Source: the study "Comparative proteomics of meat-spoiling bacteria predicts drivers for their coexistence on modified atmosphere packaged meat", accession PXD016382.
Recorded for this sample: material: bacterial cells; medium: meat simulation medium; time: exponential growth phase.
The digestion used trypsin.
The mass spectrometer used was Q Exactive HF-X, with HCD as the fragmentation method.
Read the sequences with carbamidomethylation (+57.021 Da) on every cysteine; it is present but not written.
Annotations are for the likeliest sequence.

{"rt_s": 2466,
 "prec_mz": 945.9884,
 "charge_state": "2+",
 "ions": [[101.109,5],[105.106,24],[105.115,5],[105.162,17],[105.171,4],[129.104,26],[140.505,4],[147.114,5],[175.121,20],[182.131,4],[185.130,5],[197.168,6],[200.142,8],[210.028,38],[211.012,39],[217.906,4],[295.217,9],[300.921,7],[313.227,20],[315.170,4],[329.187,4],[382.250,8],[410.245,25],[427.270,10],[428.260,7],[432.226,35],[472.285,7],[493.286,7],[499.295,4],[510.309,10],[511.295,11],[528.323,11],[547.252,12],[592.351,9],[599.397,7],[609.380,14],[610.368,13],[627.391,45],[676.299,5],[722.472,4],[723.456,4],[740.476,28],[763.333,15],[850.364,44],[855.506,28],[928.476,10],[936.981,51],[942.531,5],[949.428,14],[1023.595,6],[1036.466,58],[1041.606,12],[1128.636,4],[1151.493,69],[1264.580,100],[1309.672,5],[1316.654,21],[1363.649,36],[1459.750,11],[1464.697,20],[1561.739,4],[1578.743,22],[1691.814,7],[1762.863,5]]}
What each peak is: [(101.11, "a1"), (175.12, "y1"), (182.13, "b2-H2O"), (185.13, "int AL"), (200.14, "b2"), (295.22, "b3-H2O"), (313.23, "b3"), (315.17, "int NTV"), (329.19, "int LNT"), (410.25, "b4-NH3"), (427.27, "b4"), (428.26, "b8 2+"), (432.23, "y3"), (510.31, "b5-H2O"), (511.30, "b5-NH3"), (528.32, "b5"), (547.25, "y4"), (599.40, "a6"), (609.38, "b6-H2O"), (610.37, "b6-NH3"), (627.39, "b6"), (676.30, "y5"), (722.47, "b7-H2O"), (723.46, "b7-NH3"), (740.48, "b7"), (763.33, "y6"), (850.36, "y7"), (855.51, "b8"), (936.98, "p-H2O 2+"), (942.53, "b9"), (949.43, "y8"), (1023.60, "b10-H2O"), (1036.47, "y9"), (1041.61, "b10"), (1128.64, "b11"), (1151.49, "y10"), (1264.58, "y11"), (1363.65, "y12"), (1459.75, "b14"), (1464.70, "y13"), (1578.74, "y14"), (1691.81, "y15"), (1762.86, "y16")]
Plausible peptides:
* KALNTVIDSVSSEDQER | 0.99
Molecular formula: C77H131N23O32; Calculated monoisotopic mass: 1889.9330 Da; Explained intensity: 77%; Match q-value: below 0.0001; Precursor neutral mass: 1889.962 Da